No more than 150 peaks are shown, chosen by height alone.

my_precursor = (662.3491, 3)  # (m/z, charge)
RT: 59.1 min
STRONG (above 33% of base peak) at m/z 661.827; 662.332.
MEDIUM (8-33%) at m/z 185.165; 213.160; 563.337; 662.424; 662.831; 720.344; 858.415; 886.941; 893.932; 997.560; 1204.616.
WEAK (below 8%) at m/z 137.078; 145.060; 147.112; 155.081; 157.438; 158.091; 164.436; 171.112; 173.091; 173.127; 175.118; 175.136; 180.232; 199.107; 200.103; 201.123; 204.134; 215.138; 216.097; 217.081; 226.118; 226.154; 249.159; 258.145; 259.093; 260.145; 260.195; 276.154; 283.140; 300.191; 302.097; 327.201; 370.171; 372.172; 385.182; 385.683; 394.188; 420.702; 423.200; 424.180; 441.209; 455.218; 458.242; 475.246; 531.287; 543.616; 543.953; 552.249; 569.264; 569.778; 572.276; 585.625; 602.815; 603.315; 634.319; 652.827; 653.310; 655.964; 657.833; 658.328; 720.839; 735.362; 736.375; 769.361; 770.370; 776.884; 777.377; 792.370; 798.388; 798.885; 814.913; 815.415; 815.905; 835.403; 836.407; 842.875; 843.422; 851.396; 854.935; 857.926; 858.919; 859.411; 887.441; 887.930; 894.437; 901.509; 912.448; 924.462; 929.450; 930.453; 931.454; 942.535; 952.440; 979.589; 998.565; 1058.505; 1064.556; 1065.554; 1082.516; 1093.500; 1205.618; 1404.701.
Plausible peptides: {"VLSGPQAQPAGDKAEFIEK": "fairly high"}
PTMs: none
Chemical formula: C88H141N23O29
Monoisotopic mass: 1984.0266 Da
Matched intensity: 23%
Protein match: 6-phosphogluconate dehydrogenase, decarboxylating (gnd, P00350)
Organism: Escherichia coli
Annotation: a2 at 185.165 | y11 at 1204.616 | y17²⁺ at 886.941 | b2 at 213.160 | internal PAG at 226.118 | y11 M+1 at 1205.618 | y17²⁺ M+1 at 887.441 | y1 at 147.112 | y15²⁺ at 814.913 | y11²⁺ at 602.815 | y16²⁺ at 843.422 | y15²⁺ M+1 at 815.415 | y6 at 736.375 | y11²⁺ M+1 at 603.315 | internal SGPQ at 370.171 | y2-H2O at 258.145 | b3 at 300.191 | internal GPQ at 283.140 | y12-H2O²⁺ at 657.833 | y2 at 276.154 | y4-NH3²⁺ at 260.145

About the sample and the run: Sample organism: Escherichia coli. Sample conditions: strain: K-12; material: cell pellet; medium: M9 minimal medium with glucose. Enzyme: trypsin. MS/MS on Q Exactive Plus, fragmentation by HCD.